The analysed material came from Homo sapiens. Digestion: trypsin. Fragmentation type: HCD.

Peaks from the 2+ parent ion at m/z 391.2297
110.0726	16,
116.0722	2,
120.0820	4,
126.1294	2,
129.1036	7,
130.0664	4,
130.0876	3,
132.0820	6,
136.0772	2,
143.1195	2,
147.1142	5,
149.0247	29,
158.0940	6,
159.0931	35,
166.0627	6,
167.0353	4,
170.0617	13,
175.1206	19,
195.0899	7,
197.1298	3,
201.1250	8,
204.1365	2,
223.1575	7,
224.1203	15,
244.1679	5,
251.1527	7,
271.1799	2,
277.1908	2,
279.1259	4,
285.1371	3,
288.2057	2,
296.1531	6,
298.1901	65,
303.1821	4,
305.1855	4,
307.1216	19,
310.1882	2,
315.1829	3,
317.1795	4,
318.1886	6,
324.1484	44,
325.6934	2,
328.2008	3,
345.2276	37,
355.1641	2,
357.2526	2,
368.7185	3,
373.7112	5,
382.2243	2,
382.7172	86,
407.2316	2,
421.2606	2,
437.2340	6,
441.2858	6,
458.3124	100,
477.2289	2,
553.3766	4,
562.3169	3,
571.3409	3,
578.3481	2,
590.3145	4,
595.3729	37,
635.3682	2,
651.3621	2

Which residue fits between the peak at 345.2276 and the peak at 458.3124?
The gap amounts to 113.0848; the matching residue is leucine or isoleucine (L/I) at residue mass 113.0841.

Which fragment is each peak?
y1 (175.1206); y2 (288.2057); y3 (345.2276); y4 (458.3124); y5 (595.3729); y5^2+ (298.1901); b2 (324.1484); b3 (437.2340); y1-17 (158.0940); y2-17 (271.1799); y3-17 (328.2008); y4-17 (441.2858); y5-17 (578.3481); a2 (296.1531); parent-18^2+ (382.2243); parent-17^2+ (382.7172); HL-28 internal (223.1575); HL internal (251.1527); HLGI internal (421.2606); H immonium (110.0726); W immonium (159.0931)

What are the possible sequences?
- WHLGIR (99%)

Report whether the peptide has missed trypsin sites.
No site was missed.

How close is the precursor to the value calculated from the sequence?
The calculated value is m/z 391.2270, and the resulting error is +6.8 ppm.